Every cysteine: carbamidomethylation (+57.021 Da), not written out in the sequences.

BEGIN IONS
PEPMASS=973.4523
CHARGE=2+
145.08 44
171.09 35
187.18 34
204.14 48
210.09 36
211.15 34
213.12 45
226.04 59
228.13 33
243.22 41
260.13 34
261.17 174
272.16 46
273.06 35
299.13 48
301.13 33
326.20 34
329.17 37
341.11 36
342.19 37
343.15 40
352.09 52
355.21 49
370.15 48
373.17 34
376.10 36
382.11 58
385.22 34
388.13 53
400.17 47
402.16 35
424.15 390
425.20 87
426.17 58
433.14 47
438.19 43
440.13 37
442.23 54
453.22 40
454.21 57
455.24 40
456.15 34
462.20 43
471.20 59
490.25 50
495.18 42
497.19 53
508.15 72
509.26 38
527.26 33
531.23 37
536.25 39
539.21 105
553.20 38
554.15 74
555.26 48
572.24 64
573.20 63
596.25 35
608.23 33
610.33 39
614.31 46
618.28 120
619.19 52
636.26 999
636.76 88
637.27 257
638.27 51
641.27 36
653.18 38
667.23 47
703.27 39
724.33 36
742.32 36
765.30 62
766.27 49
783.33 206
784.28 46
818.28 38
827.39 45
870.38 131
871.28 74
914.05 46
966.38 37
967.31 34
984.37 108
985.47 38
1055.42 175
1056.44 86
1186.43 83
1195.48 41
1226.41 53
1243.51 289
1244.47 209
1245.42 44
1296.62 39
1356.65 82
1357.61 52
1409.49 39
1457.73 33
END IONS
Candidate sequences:
- ATAGSTTLGMANSFPDYGGK (secure, 99%)
Chemical formula: C83H128N22O30S | Theoretical neutral mass: 1944.8887 Da | Mass error: +0.7 ppm | Backbone bonds with an ion: 15 of 19 | From protein: Uncharacterized protein (Tery_4163, Q10X55) | Observed mass: 1944.890 Da | Order taken from the database: A1-G4, G19-K20
Peak annotations:
y2: 204.14
y3: 261.17
y4: 424.15
y5: 539.21
y6: 636.26
y7: 783.33
y8: 870.38
y9: 984.37
y10: 1055.42
y11: 1186.43
y12: 1243.51
y13: 1356.65
y14: 1457.73
b4: 301.13
b5: 388.13
b8: 703.27
y6-H2O: 618.28
y7-H2O: 765.30
y9-H2O: 966.38
b3-H2O: 226.04
b5-H2O: 370.15
b6-H2O: 471.20
b7-H2O: 572.24
b9-H2O: 742.32
a2: 145.08
y4 M+1: 425.20
y7 M+1: 784.28
y8 M+1: 871.28
y9 M+1: 985.47
y10 M+1: 1056.44
y12 M+1: 1244.47
y13 M+1: 1357.61

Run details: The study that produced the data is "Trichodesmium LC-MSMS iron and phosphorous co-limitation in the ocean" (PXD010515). Sample origin: Trichodesmium erythraeum IMS101. Recorded for this sample: strain: IMS101. Protease: trypsin. The data come from Orbitrap Fusion. Fragment masses are of low resolution, good to about 0.5 m/z.